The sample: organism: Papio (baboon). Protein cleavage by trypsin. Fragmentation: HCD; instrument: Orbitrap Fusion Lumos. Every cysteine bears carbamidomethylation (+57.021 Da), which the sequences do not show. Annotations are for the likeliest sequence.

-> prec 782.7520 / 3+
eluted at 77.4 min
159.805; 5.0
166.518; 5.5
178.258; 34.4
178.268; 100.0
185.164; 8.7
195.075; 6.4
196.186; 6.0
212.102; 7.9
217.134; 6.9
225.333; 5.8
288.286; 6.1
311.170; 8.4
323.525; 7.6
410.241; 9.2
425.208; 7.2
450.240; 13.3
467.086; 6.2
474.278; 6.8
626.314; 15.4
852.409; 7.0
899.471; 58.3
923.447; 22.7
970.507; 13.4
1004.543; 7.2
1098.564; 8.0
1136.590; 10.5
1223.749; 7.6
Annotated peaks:
185.164	a2
212.102	internal-PGG
311.170	internal-PNV
410.241	internal-LQAP
450.240	y7 2+
474.278	y3
899.471	y7
970.507	y8
1098.564	y9
Best candidate: IVPGGVVTDPEALQAPNVDWIR
How sure: 60%
Other candidates: none of these (confidence 40%)
Measured neutral mass: 2345.234 Da